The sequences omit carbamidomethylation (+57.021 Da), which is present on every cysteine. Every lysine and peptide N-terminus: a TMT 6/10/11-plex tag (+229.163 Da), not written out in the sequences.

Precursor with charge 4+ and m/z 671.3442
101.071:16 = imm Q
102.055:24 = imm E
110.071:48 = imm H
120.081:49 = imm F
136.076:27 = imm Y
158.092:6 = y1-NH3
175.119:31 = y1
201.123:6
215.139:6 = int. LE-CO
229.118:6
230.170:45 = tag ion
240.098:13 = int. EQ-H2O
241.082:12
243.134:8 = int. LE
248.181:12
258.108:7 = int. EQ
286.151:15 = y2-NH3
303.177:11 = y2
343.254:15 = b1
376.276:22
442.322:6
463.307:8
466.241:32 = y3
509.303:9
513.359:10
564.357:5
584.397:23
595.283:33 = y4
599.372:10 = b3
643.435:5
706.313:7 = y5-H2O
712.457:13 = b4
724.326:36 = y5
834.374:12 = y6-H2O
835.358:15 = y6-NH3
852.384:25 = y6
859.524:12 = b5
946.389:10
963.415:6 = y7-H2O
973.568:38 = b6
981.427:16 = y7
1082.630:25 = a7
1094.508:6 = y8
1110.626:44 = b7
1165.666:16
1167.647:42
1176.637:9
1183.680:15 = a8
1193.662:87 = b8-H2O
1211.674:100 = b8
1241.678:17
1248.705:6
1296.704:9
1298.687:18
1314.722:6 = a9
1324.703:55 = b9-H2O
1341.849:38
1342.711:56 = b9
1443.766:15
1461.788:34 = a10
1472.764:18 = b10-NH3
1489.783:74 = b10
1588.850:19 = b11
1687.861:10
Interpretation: LQQLFNHTMFVLEQEEYQR (confidence 99%)
Theoretical neutral mass: 2681.3475 Da
Precursor error: +0.1 ppm
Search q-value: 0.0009
Protein: Myosin-14 (MYH14, Q7Z406)
Residues: 502-520
Taxon: Homo sapiens
Neutral mass: 2681.348 Da

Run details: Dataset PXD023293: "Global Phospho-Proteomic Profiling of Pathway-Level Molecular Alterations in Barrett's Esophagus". The sample under study is from Homo sapiens. Experimental condition: material: esophageal biopsy; multiplexed: Barrett's esophagus, paired adjacent normal and non-Barrett's control biopsies. Proteins were digested with trypsin. Measured on Q Exactive HF-X. The software merged each recognised isotope cluster into one peak at charge 1.